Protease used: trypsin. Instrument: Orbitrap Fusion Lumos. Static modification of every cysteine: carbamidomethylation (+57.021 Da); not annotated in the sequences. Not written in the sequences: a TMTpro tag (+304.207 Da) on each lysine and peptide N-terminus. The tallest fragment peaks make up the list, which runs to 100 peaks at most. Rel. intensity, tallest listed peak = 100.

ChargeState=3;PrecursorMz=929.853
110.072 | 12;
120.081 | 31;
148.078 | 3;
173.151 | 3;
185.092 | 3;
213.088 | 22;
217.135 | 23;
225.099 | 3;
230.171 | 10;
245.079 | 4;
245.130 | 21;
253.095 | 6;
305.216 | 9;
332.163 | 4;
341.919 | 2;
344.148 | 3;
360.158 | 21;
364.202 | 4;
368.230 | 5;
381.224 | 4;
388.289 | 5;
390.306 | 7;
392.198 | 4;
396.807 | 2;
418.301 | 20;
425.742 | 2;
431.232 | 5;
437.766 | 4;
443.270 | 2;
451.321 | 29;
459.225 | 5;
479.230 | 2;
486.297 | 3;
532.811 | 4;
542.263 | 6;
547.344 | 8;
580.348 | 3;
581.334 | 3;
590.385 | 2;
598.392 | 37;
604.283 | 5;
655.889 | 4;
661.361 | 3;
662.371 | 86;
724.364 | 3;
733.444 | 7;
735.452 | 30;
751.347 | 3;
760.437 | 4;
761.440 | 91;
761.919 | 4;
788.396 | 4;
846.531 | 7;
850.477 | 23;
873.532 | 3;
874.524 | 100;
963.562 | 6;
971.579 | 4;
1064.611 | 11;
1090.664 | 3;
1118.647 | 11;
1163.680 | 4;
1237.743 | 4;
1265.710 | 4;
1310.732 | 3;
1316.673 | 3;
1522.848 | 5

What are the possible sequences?
IEDVLPFFPDFVTIDHFK
Estimated probability: 99%
Close rivals: n/a

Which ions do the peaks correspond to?
| m/z | ion |
|---|---|
| 451.321 | y1 |
| 598.392 | y2 |
| 735.452 | y3 |
| 368.230 | y3(2+) |
| 850.477 | y4 |
| 425.742 | y4(2+) |
| 963.562 | y5 |
| 1064.611 | y6 |
| 532.811 | y6(2+) |
| 1163.680 | y7 |
| 761.919 | y10(2+) |
| 418.301 | b1 |
| 547.344 | b2 |
| 662.371 | b3 |
| 761.440 | b4 |
| 874.524 | b5 |
| 971.579 | b6 |
| 1118.647 | b7 |
| 1265.710 | b8 |
| 390.306 | a1 |
| 733.444 | a4 |
| 846.531 | a5 |
| 185.092 | int. PD-CO |
| 213.088 | int. PD |
| 217.135 | int. PF-CO |
| 225.099 | int. DH-CO |
| 245.079 | int. ED |
| 245.130 | int. PF |
| 253.095 | int. DH |
| 344.148 | int. EDV |
| 360.158 | int. FPD |
| 392.198 | int. PFF |
| 459.225 | int. PDFV |
| 604.283 | int. PFFPD |
| 751.347 | int. PFFPDF |
| 110.072 | H immonium |
| 120.081 | F immonium |
| 305.216 | intact tag |

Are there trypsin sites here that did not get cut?
Zero missed sites.

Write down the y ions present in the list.
y1, y2, y3, y4, y5, y6, y7 and y10.

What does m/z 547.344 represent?
m/z 547.344 is due to b2, that is, the first 2 residues (IE), charge 1+.

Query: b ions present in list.
b1, b2, b3, b4, b5, b6, b7 and b8.